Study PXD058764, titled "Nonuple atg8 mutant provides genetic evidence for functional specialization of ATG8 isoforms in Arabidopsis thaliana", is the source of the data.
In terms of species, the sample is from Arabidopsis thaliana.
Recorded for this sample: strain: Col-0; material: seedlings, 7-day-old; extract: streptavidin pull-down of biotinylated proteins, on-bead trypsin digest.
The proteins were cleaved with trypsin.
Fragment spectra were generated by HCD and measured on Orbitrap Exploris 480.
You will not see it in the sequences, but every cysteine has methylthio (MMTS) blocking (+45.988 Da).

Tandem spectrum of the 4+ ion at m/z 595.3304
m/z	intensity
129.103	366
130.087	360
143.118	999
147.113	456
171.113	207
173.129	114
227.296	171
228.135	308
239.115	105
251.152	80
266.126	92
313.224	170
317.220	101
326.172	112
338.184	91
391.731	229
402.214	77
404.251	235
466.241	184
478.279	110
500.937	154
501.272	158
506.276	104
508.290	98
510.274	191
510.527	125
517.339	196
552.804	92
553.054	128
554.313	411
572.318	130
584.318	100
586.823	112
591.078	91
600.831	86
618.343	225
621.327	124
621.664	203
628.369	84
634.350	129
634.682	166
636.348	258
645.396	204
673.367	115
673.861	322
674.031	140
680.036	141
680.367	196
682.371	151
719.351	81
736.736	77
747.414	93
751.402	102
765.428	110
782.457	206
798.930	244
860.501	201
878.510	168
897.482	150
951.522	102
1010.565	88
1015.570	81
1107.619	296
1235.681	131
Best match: GIGIHTVSLHQGAPLDHQISGLK
Match confidence: 0.99
Calculated monoisotopic mass: 2377.2866 Da | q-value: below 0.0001
Peak assignments:
y1-H2O	129.103
y1-NH3	130.087
a2	143.118
y1	147.113
b2	171.113
b3	228.135
int(HT)	239.115
int(IH)	251.152
int(HQ)	266.126
y3	317.220
int(PLD)	326.172
int(HTV)	338.184
y7^2+	391.731
y4	404.251
int(SLHQ)	466.241
b5	478.279
y14^3+	500.937
y14^3+ 13C	501.272
b10^2+	508.290
y5	517.339
y21^4+	552.804
y21^4+ 13C	553.054
y10^2+	554.313
b11^2+	572.318
precursor-NH3^4+	591.078
b12^2+	600.831
y12^2+	618.343
b18^3+	621.327
b18^3+ 13C	621.664
y6-NH3	628.369
y18^3+	634.350
y18^3+ 13C	634.682
b13^2+	636.348
y6	645.396
y13-H2O^2+	673.367
y13-NH3^2+	673.861
y19^3+	680.036
y19^3+ 13C	680.367
y13^2+	682.371
y21^3+	736.736
b8-H2O	747.414
b8	765.428
y7	782.457
b16^2+	798.930
b9-H2O	860.501
b9	878.510
y8	897.482
y9	1010.565
b10	1015.570
y10	1107.619
y12	1235.681